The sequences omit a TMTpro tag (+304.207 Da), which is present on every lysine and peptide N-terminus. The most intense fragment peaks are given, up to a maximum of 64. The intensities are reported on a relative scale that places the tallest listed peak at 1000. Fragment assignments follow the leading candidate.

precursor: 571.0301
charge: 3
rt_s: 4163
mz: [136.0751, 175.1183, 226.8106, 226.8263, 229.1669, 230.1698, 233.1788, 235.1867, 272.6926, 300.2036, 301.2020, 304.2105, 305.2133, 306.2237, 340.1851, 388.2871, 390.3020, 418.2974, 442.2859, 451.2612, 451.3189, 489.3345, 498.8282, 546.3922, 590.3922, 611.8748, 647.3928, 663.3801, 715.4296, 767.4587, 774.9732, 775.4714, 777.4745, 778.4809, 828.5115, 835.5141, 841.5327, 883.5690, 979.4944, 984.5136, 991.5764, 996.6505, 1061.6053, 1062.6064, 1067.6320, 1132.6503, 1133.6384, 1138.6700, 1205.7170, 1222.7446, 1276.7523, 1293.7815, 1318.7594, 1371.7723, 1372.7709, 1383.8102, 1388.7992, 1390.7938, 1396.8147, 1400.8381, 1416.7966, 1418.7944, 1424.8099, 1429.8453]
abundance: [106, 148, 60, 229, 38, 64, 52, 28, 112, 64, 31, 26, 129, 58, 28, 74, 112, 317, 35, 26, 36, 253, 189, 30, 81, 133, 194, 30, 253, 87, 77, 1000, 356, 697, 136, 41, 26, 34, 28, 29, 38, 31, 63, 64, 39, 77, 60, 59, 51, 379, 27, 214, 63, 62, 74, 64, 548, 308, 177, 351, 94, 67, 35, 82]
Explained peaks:
immonium Y: 136.0751
y1: 175.1183
y2^2+: 304.2105
tag ion: 305.2133
int(PEL): 340.1851
a1: 390.3020
b1: 418.2974
y4^2+: 442.2859
b2: 489.3345
y5^2+: 498.8282
y2-17: 590.3922
y7^2+: 611.8748
y8^2+: 647.3928
b4: 715.4296
b5: 828.5115
y4: 883.5690
b6: 991.5764
y5: 996.6505
y7-17: 1205.7170
y7: 1222.7446
y8-17: 1276.7523
y8: 1293.7815
ID: IAPELYLKR (prob. 0.99)
Modifications: only the fixed ones; Calculated monoisotopic mass: 1710.0689 Da; Explained intensity: 34%; Observed mass: 1710.068 Da; Order not fixed by the main ion series: P3-E4

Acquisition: Digested with trypsin. Acquisition instrument: Orbitrap Fusion Lumos.